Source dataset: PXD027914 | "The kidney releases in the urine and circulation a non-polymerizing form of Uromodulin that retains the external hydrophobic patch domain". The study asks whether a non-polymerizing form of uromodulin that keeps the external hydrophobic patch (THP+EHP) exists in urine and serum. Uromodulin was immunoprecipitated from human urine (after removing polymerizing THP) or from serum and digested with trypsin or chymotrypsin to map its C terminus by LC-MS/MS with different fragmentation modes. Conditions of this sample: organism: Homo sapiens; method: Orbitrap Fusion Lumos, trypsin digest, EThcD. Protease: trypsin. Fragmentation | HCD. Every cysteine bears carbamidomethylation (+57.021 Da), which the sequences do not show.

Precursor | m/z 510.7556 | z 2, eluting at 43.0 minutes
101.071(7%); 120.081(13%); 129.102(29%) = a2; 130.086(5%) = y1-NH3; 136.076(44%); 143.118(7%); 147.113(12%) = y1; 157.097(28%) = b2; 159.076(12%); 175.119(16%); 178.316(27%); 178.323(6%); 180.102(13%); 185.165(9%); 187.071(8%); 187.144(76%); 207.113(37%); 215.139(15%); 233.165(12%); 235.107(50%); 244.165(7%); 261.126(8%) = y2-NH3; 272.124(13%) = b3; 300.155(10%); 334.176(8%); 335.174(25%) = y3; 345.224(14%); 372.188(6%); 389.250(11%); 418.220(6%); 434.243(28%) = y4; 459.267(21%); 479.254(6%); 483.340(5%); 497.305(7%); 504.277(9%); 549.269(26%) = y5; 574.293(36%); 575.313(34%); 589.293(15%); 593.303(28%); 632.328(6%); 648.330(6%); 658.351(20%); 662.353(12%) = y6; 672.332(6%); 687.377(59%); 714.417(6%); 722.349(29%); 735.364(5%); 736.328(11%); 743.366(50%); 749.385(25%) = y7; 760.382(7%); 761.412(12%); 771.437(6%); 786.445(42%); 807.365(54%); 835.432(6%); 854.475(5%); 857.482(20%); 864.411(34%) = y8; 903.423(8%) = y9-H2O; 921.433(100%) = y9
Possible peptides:
1. VGDSIDVGMK 99%
Modified residues: none | Molecular formula: C42H73N11O16S | Monoisotopic mass: 1019.4957 Da | Matched intensity: 28% | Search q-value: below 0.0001 | Residues the ladder does not order: G8-M9